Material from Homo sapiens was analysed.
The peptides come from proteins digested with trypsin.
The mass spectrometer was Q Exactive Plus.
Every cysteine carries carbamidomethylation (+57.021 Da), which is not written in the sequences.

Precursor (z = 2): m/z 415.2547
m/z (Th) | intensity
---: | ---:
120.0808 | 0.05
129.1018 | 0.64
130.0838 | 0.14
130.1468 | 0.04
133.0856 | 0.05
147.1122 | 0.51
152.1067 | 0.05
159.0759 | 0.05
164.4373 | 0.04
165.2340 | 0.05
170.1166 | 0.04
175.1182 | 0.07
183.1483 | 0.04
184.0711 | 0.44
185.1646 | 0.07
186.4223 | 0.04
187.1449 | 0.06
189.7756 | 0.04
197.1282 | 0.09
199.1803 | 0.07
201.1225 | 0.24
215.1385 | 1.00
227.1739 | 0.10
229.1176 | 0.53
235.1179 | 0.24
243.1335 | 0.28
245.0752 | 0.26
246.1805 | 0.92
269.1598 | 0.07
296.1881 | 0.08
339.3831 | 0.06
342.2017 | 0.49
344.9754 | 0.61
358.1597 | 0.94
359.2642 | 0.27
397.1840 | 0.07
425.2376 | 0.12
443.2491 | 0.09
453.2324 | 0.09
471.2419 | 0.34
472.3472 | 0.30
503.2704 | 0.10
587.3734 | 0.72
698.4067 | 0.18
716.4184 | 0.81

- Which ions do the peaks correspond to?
  147.1122 is y1 +K, 246.1805 is y2 +V, 359.2642 is y3 +I, 472.3472 is y4 +L, 587.3734 is y5 +D, 716.4184 is y6 +E, 243.1335 is b2 +LE, 358.1597 is b3 +D, 471.2419 is b4 +L, 129.1018 is y1-18, 130.0838 is y1-17, 698.4067 is y6-18, 453.2324 is b4-18, 215.1385 is a2, 443.2491 is a4, 199.1803 is int(LI-28), 201.1225 is int(DL-28), 227.1739 is int(LI), 229.1176 is int(DL), 245.0752 is int(ED), 342.2017 is int(DLI)

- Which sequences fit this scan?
    LEDLIVK (90%)

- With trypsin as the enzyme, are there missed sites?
  The peptide contains none.

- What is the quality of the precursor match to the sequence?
  Error -1.0 ppm vs. calculated m/z 415.2551.